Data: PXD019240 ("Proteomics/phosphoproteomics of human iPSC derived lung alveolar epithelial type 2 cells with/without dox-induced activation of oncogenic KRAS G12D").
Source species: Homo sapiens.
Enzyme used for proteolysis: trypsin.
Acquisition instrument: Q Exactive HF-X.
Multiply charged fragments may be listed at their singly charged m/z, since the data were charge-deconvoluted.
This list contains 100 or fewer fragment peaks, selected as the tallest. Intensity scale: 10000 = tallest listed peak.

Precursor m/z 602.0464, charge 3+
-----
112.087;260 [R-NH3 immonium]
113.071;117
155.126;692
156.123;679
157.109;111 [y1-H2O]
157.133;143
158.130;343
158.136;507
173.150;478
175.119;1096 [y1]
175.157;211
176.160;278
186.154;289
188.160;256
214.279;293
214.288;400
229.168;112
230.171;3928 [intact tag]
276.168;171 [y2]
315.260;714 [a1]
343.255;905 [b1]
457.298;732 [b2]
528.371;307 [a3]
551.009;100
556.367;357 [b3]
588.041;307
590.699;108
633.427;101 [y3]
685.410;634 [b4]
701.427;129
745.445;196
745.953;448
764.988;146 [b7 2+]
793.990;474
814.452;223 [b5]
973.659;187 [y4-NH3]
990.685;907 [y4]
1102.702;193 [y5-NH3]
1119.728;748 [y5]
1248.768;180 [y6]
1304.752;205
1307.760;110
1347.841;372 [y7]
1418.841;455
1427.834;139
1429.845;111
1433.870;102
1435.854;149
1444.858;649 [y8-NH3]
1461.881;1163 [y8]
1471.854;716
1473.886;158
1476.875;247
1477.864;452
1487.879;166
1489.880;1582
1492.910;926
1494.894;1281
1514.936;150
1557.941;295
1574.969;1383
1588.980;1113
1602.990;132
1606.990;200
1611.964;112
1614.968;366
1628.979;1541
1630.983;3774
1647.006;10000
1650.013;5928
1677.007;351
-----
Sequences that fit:
#1 (+229.16)-LNVEEK(+229.16)K(+229.16)TR (99%)
Mods: a TMT 6/10/11-plex tag on the N-terminus, a TMT 6/10/11-plex tag on K6 and a TMT 6/10/11-plex tag on K7
Elemental formula: C71[13C]12H145N18[15N]3O22